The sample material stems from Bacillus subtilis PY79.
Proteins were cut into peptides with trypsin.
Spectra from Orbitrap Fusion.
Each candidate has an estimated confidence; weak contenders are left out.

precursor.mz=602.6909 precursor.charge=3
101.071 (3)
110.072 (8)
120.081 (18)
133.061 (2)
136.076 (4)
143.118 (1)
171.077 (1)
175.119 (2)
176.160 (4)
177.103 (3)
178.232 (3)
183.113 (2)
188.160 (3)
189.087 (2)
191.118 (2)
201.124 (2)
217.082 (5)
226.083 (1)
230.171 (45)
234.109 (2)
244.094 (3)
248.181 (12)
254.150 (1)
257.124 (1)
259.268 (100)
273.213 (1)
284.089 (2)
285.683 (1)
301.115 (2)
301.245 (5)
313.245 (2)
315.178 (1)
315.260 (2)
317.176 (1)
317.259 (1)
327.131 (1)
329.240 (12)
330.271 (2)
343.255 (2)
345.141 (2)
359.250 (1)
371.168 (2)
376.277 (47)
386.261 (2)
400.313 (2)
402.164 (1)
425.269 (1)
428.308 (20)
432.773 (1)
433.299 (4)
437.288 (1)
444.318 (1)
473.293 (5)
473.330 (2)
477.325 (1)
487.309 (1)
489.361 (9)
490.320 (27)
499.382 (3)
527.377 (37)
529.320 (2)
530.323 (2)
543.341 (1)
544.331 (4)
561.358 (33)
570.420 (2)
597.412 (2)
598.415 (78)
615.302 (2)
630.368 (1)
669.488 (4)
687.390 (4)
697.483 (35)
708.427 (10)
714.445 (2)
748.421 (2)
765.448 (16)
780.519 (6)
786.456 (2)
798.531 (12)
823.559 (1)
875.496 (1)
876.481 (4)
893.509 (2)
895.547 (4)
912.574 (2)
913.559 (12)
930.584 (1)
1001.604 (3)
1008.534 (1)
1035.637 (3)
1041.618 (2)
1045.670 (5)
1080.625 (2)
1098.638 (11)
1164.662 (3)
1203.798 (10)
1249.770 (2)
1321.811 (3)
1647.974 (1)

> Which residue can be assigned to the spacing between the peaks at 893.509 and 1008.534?
The observed gap, 115.025, agrees with the residue mass of aspartate (D), 115.027.

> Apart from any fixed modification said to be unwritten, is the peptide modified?
Yes, record a TMT 6/10/11-plex tag on the N-terminus and a TMT 6/10/11-plex tag on K13.

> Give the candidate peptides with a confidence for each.
[TMT6plex]-VVVAVTDQGFANK[TMT6plex] (0.99)

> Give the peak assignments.
101.071,imm. Q
120.081,imm. F
183.113,int. VT-H2O
189.087,int. TD-CO
201.124,int. VT
217.082,int. TD
230.171,intact tag
244.094,int. DQ
301.115,int. DQG
301.245,a1
327.131,int. TDQ-H2O
329.240,b1
345.141,int. TDQ
359.250,y1-NH3
376.277,y1
400.313,a2
402.164,int. TDQG
428.308,b2
473.293,y2-NH3
490.320,y2
499.382,a3
527.377,b3
544.331,y3-NH3
561.358,y3
570.420,a4
598.415,b4
669.488,a5
697.483,b5
708.427,y4
748.421,y5-NH3
765.448,y5
780.519,b6-H2O
798.531,b6
876.481,y6-NH3
893.509,y6
895.547,b7-H2O
913.559,b7
1008.534,y7
1041.618,b8
1080.625,b9-H2O
1098.638,b9

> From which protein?
RNA-binding protein YlxQ (rulQ, P32729), residues 82 to 94.

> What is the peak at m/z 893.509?
m/z 893.509 is y6: the last 6 residues (QGFANK), charge 1+.

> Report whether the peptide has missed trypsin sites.
Count: 0.

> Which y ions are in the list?
y1, y2, y3, y4, y5, y6 and y7.